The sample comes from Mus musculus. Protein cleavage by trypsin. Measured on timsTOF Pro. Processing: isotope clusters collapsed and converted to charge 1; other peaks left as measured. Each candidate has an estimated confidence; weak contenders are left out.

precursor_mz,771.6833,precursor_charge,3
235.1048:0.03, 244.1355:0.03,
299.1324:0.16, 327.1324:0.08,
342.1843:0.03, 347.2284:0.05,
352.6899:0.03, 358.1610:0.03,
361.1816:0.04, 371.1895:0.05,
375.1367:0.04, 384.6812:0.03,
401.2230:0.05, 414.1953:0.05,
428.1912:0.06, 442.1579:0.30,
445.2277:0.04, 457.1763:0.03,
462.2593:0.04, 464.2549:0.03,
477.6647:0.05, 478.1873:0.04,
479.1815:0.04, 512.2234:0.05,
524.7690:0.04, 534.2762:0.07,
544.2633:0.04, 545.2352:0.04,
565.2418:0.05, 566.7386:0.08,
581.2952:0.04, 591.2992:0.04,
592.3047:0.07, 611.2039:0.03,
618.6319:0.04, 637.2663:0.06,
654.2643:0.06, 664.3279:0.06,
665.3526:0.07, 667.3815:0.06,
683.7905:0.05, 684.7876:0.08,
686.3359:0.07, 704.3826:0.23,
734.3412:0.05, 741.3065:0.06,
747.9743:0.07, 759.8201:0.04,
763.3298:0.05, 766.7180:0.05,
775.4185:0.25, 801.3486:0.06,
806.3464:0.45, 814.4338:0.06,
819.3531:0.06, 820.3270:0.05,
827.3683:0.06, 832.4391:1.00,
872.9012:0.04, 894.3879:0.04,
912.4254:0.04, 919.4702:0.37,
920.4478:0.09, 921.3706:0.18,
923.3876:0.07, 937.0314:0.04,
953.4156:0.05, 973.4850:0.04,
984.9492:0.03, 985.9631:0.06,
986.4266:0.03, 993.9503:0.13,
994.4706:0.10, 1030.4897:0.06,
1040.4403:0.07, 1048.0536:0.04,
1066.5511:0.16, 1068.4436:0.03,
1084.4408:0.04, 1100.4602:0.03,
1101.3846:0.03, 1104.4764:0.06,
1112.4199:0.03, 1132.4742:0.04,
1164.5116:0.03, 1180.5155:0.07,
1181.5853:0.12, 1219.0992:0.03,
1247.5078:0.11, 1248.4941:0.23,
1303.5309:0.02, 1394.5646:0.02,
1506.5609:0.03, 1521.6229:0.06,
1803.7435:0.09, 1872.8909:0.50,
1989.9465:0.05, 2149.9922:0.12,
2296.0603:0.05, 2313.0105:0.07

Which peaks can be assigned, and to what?
347.2284: y3
462.2593: y4
591.2992: y5
704.3826: y6
352.6899: y6^2
775.4185: y7
832.4391: y8
919.4702: y9
1066.5511: y10
1181.5853: y11
993.9503: y18^2
2149.9922: y19
327.1324: b2
442.1579: b3
384.6812: b6^2
1132.4742: b9
566.7386: b9^2
1247.5078: b10
1394.5646: b11
741.3065: b12^2
1040.4403: b18^2
445.2277: y4-17
814.4338: y8-18
524.7690: y10-18^2
984.9492: y18-18^2
1521.6229: b13-17
1104.4764: a9
358.1610: int(LED)
371.1895: int(GALE)

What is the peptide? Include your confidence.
{"YYDPKTC(+57.02)GFDFSGALEDISK": "high"}

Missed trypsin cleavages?
Cleavage was missed after K5, for a total of 1.

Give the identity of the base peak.
m/z 832.4391: y8, the last 8 residues (GALEDISK), charge 1+.

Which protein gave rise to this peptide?
Aspartate aminotransferase, mitochondrial (Got2, P05202), residues 181 to 200.

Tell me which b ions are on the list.
b2, b3, b6, b9, b10, b11, b12 and b18.